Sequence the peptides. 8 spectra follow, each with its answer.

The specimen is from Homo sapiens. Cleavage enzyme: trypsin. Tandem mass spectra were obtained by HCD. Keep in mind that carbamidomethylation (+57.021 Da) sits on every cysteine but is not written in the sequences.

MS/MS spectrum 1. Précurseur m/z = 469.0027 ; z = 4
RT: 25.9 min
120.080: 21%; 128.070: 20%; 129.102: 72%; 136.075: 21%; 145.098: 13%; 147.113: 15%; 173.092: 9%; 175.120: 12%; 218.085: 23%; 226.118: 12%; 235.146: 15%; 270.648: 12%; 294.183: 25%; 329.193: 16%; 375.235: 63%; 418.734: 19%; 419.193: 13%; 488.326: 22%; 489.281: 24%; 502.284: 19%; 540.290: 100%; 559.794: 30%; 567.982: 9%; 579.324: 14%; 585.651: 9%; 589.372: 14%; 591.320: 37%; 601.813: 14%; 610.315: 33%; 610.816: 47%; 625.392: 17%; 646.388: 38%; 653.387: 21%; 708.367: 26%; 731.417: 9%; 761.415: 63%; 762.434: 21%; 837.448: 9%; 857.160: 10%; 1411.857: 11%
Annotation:
- y1 +R, 175.12
- y3 +TV, 375.24
- y4 +I, 488.33
- y5 +T, 589.37
- y6 +G, 646.39
- y7 +D, 761.42
- y9^2 +NK, 502.28
- y10^2 +D, 559.79
- y11^2 +T, 610.32
- b2 +TA, 173.09
- b3 +R, 329.19
- b5 +PN, 540.29
- b5^2, 270.65
- y11-NH3^2, 601.81
- a2, 145.10
- y11^2 M+1, 610.82
Peptide candidates:
  TARPNITDNKDGTITVR with an M+1 precursor: fairly confident
Mods: none; Calculated monoisotopic mass: 1870.9861 Da; Cleavages seen: 12 of 16; Protein: Filamin-C (FLNC, Q14315); Species: Homo sapiens

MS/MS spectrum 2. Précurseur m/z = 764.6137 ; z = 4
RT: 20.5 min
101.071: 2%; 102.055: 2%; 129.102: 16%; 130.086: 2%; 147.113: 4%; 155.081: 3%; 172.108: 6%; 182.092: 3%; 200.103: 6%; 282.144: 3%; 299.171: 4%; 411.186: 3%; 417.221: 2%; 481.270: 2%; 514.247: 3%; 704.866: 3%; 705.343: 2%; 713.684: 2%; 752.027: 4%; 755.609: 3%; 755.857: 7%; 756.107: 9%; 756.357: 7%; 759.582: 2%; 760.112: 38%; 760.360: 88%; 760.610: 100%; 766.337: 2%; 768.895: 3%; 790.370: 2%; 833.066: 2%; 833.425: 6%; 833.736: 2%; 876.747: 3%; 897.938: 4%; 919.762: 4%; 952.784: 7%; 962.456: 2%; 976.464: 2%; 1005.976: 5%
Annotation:
- y1 +K, 147.11
- y6, 705.34
- y7^2 +K, 417.22
- y8^2 +K, 481.27
- y13^2, 704.87
- y14^2 +Q, 768.90
- y16^2 +EE, 897.94
- y17^2 +E, 962.46
- y18^2 +S, 1005.98
- y19^3 +K, 713.68
- y20^3 +D, 752.03
- y21^3 +N(deam), 790.37
- y22^3 +K, 833.07
- y23^3 +M, 876.75
- y24^3 +E, 919.76
- y25^3 +V, 952.78
- y26^3 +A, 976.46
- b2 +QA, 200.10
- b3 +V, 299.17
- y1-H2O, 129.10
- y1-NH3, 130.09
- b2-H2O, 182.09
- b3-NH3, 282.14
- b4-NH3, 411.19
- b9-H2O^2, 514.25
- a1, 101.07
- a2, 172.11
- p-H2O^4, 760.11
- p-NH3^4, 760.36
- imm E, 102.06
- p-NH3^4 M+1, 760.61
Peptide candidates:
  QAVEMKN(deam)DKSEEEQSSSSVKKDETNVK: fairly confident
Mods: deamidation on N7; Calculated monoisotopic mass: 3054.4299 Da; Cleavages seen: 17 of 26; Protein: Heterogeneous nuclear ribonucleoproteins C1/C2 (HNRNPC, P07910); Species: Homo sapiens

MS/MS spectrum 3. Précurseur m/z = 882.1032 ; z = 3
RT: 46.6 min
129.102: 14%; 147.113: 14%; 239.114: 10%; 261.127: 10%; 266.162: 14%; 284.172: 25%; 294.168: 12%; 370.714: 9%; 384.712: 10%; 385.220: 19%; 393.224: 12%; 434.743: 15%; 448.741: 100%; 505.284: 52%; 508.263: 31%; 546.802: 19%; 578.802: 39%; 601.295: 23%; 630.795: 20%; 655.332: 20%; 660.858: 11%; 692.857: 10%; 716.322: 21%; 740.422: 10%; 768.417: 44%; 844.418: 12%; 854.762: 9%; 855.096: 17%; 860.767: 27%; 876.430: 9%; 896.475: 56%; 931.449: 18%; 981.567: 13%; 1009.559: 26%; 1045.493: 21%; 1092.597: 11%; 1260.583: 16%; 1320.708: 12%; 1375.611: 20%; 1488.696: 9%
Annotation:
- y1 +K, 147.11
- y2 +H, 284.17
- y3 +T, 385.22
- y5 +SE, 601.30
- y6 +D, 716.32
- y7 +K, 844.42
- y8 +S, 931.45
- y9 +N, 1045.49
- y11 +SQ, 1260.58
- y11^2, 630.80
- y12 +D, 1375.61
- y13 +I, 1488.70
- b2 +HR, 294.17
- b4 +VD, 508.26
- b5 +F, 655.33
- b6 +L, 768.42
- b6^2, 384.71
- b7 +Q, 896.48
- b7^2, 448.74
- b8 +L, 1009.56
- b8^2, 505.28
- b9^2 +M(ox), 578.80
- b11^2 +ID, 692.86
- y1-H2O, 129.10
- y2-H2O, 266.16
- b9-CH4SO, 1092.60
- b11-CH4SO, 1320.71
- a6, 740.42
- a8, 981.57
- p-CH4SO^3, 860.77
- p-NH3^3, 876.43
- internal TH, 239.11
- internal LM(ox), 261.13
Peptide candidates:
  HRVDFLQLM(ox)IDSQNSKDSETHK: confident
Mods: oxidation on M9; Calculated monoisotopic mass: 2643.2711 Da; Cleavages seen: 17 of 21; Protein: Cytochrome P450 3A7 (CYP3A7, P24462); Species: Homo sapiens

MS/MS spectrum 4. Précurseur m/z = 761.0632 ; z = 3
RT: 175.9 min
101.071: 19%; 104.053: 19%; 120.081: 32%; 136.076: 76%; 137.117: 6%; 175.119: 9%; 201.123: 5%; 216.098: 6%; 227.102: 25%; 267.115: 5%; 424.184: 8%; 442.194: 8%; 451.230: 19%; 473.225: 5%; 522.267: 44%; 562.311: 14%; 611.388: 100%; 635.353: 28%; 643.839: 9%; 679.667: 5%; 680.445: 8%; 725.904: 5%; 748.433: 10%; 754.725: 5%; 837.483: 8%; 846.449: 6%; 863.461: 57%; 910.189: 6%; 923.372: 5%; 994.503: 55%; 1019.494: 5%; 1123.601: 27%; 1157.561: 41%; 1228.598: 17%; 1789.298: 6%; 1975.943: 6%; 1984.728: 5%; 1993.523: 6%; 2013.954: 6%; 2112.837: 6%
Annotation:
- y1 +R, 175.12
- y3 +FE, 451.23
- y4 +A, 522.27
- y5 +L, 635.35
- y6 +L, 748.43
- y7 +D, 863.46
- y8 +M, 994.50
- y9 +Y, 1157.56
- y10 +A, 1228.60
- b5, 611.39
- b7 +PE, 837.48
- b10 +SQA, 1123.60
- b10^2, 562.31
- b11^2 +Y, 643.84
- p-H2O^3, 754.73
- internal SQ, 216.10
- internal PE, 227.10
- internal PESQ, 442.19
- imm Q, 101.07
- imm M, 104.05
- imm F, 120.08
- imm Y, 136.08
Peptide candidates:
  IRELVPESQAYMDLLAFER with an M+1 precursor: fairly confident
Mods: none; Calculated monoisotopic mass: 2279.1620 Da; Cleavages seen: 11 of 18

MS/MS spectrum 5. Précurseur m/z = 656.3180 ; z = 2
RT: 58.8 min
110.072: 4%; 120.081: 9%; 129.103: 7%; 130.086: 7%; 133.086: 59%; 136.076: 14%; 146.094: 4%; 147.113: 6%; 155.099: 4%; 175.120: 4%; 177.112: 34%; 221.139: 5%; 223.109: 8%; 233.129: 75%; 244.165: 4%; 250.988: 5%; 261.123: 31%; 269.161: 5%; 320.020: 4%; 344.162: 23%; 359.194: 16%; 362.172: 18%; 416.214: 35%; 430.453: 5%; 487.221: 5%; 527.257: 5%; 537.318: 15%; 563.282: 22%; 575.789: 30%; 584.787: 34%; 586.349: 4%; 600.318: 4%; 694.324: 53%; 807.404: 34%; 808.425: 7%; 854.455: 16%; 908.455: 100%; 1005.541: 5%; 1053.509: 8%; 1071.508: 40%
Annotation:
- y1 +K, 147.11
- y3 +PD, 359.19
- y4 +G, 416.21
- y5 +F, 563.28
- y6 +M, 694.32
- y7 +I, 807.40
- y8 +T, 908.46
- y9 +Y, 1071.51
- y10^2 +P, 584.79
- y1-H2O, 129.10
- y1-NH3, 130.09
- y9-H2O, 1053.51
- y9-H2O^2, 527.26
- y10-H2O^2, 575.79
- b2-H2O, 223.11
- b4-H2O, 487.22
- internal PY-CO, 233.13
- internal PY, 261.12
- internal PYT-H2O, 344.16
- internal PYT, 362.17
- imm F, 120.08
- imm Y, 136.08
Peptide candidates:
  (ac)-TPYTIMFGPDK: confident
Mods: acetylation on the N-terminus; Calculated monoisotopic mass: 1310.6217 Da; Cleavages seen: 9 of 10; Protein: Calnexin (CANX, P27824); Species: Homo sapiens

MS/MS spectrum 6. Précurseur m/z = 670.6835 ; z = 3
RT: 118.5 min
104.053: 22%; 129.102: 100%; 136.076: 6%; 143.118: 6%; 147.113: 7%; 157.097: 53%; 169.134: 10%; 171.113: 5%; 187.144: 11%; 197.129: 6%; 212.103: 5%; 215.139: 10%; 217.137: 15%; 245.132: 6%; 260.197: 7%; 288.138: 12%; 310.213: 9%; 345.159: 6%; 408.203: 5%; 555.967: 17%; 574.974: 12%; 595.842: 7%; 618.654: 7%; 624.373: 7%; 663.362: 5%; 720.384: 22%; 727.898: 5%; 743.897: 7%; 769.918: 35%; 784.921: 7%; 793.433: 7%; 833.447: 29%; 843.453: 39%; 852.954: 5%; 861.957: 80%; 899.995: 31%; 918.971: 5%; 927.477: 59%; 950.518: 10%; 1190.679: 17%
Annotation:
- y1 +K, 147.11
- y2 +L, 260.20
- y10, 1190.68
- y10^2, 595.84
- y12^2 +YT, 727.90
- y13^2 +N, 784.92
- y14^2 +P, 833.45
- y14^3, 555.97
- y15^2 +G, 861.96
- y15^3, 574.97
- y16^2 +M, 927.48
- y16^3, 618.65
- b1 +(carb)-I, 157.10
- b2 +M, 288.14
- b3 +G, 345.16
- y15-H2O^2, 852.95
- y16-NH3^2, 918.97
- a1, 129.10
- internal PN, 212.10
- imm M, 104.05
- imm Y, 136.08
Peptide candidates:
  (carb)-IMGPNYTPGKKEDLYLK: confident
Mods: carbamylation on the N-terminus; Calculated monoisotopic mass: 2009.0292 Da; Cleavages seen: 8 of 16; Protein: Elongation factor 2 (EEF2, P13639); Species: Homo sapiens

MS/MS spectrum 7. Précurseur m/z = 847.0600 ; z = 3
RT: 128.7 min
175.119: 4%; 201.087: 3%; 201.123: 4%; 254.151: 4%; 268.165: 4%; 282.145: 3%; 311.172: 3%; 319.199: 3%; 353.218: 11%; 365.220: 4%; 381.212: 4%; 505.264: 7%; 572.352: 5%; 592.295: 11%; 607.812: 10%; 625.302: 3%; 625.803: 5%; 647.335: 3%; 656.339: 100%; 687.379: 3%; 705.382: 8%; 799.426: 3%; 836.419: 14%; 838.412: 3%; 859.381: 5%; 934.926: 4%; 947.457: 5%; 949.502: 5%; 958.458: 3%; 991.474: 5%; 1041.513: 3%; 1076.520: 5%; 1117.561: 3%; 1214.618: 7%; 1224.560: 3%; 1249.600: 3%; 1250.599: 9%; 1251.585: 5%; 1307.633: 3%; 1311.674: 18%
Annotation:
- y3 +TAK, 319.20
- y5 +GE, 505.26
- y6 +S, 592.30
- y7 +L, 705.38
- y8 +M, 836.42
- y9 +I, 949.50
- y11 +DC, 1224.56
- b2 +AE, 201.09
- b9, 859.38
- b10 +V, 958.46
- y2-NH3, 201.12
- y7-H2O, 687.38
Peptide candidates:
  AETSDVANAVLDGADCIMLSGETAK with an M+1 precursor: fairly confident
Mods: only the fixed ones; Calculated monoisotopic mass: 2537.1625 Da; Cleavages seen: 10 of 24; Protein: Pyruvate kinase PKLR (PKLR, P30613); Species: Homo sapiens

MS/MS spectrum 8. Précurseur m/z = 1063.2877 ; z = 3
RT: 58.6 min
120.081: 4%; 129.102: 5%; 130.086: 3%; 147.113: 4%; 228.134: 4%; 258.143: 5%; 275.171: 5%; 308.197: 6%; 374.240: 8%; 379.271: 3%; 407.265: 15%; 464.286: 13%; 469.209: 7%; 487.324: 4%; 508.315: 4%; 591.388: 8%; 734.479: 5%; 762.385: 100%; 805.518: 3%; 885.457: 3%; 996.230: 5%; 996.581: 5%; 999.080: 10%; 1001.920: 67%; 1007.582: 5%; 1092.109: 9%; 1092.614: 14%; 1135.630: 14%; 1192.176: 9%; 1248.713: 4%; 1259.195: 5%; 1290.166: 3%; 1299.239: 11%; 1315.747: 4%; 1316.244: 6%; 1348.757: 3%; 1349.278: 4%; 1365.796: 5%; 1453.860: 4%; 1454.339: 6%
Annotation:
- y1 +K, 147.11
- y2 +Q, 275.17
- y3 +V, 374.24
- y4 +I, 487.32
- y17^2, 999.08
- y19^2 +GE, 1092.11
- y20^2 +S, 1135.63
- y21^2 +L, 1192.18
- y22^2 +L, 1248.71
- y23^2 +T, 1299.24
- b6, 591.39
- b8 +TL, 805.52
- y1-H2O, 129.10
- y1-NH3, 130.09
- y2-NH3, 258.14
- internal PPL, 308.20
- internal PPLV, 407.27
- internal PPLVT, 508.32
- y19^2 M+1, 1092.61
Peptide candidates:
  LAPPLVTLLSGEPEVQYVALRNINLIVQK: fairly confident
Mods: none; Calculated monoisotopic mass: 3186.8380 Da; Cleavages seen: 10 of 28; Protein: AP-2 complex subunit beta (AP2B1, P63010); Species: Homo sapiens